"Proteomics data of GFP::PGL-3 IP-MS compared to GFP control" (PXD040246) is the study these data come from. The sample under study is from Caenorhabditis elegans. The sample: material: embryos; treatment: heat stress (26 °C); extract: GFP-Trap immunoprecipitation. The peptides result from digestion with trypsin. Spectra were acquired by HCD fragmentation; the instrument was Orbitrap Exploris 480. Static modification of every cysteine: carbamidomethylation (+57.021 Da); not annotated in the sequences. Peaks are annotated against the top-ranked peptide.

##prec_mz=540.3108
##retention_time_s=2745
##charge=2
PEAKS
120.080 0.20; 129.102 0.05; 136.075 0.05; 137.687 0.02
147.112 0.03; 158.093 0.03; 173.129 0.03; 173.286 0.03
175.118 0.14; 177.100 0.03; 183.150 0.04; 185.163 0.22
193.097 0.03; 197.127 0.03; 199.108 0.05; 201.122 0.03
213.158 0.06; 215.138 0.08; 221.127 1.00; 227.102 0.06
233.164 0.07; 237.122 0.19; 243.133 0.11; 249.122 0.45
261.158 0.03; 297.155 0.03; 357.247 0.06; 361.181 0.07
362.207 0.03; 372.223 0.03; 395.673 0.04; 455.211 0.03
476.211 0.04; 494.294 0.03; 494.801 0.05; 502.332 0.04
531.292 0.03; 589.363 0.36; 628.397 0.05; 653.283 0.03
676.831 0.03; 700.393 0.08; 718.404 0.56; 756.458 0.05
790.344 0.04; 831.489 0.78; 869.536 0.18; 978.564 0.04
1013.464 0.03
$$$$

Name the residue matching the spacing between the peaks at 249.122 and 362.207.
The residue matching the gap of 113.085 is leucine or isoleucine (L/I), residue mass 113.084.

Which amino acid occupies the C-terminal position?
R = arginine.

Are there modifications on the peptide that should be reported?
No.

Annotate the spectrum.
175.118 → y1 +R
502.332 → y4 +ITL
589.363 → y5 +S
718.404 → y6 +E
831.489 → y7 +I
978.564 → y8 +F
249.122 → b2 +TF
362.207 → b3 +I
158.093 → y1-NH3
372.223 → y3-NH3
700.393 → y6-H2O
221.127 → a2
173.129 → int(SI-CO)
197.127 → int(IT-H2O)
201.122 → int(SI)
215.138 → int(IT)
233.164 → int(FI-CO)
243.133 → int(IE)
261.158 → int(FI)
120.080 → immonium F

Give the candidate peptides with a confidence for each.
TFIESITLR
Confidence in the match: 99%

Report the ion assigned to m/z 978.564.
m/z 978.564 = y8; the last 8 residues (FIESITLR), charge 1+.

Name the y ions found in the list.
y1, y4, y5, y6, y7 and y8.